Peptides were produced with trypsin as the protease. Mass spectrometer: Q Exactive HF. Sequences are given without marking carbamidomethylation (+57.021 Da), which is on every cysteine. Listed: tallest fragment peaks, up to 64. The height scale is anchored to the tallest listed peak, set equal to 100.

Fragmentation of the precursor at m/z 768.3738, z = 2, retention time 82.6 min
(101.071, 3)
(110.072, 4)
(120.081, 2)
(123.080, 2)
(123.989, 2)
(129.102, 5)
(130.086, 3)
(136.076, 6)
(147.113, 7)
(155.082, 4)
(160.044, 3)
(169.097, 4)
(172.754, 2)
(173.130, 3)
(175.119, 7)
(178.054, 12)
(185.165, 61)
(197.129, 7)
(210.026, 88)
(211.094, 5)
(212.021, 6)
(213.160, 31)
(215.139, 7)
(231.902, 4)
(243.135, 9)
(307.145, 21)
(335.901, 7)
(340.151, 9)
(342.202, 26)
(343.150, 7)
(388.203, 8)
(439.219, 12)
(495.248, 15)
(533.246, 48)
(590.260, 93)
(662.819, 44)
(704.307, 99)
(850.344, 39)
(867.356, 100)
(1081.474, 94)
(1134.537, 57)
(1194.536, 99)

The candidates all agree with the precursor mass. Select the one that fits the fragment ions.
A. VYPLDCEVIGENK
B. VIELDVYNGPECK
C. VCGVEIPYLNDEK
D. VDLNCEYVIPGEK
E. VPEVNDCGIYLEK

Option B, VIELDVYNGPECK.

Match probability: 99%
Assigned peaks: y1-H2O (129.102), y1-NH3 (130.086), immonium Y (136.076), y1 (147.113), internal GP (155.082), a2 (185.165), b2 (213.160), internal IE-CO (215.139), internal IE (243.135), y2 (307.145), b3 (342.202), y4 (533.246), y5 (590.260), y6 (704.307), y7-NH3 (850.344), y7 (867.356), y9 (1081.474), y10 (1194.536)